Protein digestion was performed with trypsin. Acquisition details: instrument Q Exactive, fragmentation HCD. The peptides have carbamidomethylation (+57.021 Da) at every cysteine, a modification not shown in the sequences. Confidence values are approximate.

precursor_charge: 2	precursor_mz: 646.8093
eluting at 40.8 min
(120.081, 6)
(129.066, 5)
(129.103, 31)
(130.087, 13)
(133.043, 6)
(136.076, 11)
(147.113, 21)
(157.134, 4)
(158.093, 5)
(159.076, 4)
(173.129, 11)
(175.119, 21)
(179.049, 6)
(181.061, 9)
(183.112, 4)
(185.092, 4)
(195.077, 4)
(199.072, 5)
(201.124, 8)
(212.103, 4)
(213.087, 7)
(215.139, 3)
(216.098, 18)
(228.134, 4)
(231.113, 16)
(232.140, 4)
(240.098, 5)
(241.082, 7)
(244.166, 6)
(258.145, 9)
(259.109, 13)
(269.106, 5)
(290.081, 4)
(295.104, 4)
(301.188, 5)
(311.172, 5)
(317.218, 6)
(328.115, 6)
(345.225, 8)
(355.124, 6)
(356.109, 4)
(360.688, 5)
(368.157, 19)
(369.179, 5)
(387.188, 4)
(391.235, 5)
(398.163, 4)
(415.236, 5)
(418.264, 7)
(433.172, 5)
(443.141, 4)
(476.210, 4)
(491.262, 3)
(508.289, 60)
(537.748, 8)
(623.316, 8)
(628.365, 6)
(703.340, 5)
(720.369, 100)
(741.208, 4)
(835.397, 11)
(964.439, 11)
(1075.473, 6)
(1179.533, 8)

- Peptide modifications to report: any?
  None.

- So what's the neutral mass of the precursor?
  1291.604 Da, where the mass equals 2 times (m/z − 1.00728).

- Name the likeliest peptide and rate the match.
  ISQEDPDYGIR (99%)

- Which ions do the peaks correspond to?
  imm(Y) at 136.08, y1-NH3 at 158.09, a2 at 173.13, y1 at 175.12, b2-H2O at 183.11, internal DP-CO at 185.09, b2 at 201.12, internal DP at 213.09, internal SQ at 216.10, a3 at 301.19, b3-H2O at 311.17, internal DPD at 328.12, y3 at 345.23, y6++ at 360.69, internal PDYG at 433.17, y4-NH3 at 491.26, y4 at 508.29, y9-H2O++ at 537.75, y5 at 623.32, y6-NH3 at 703.34, y6 at 720.37, y7 at 835.40, y8 at 964.44, y9-NH3 at 1075.47, y10 at 1179.53

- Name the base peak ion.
  m/z 720.369 is assigned as y6, that is, the last 6 residues (PDYGIR), charge 1+.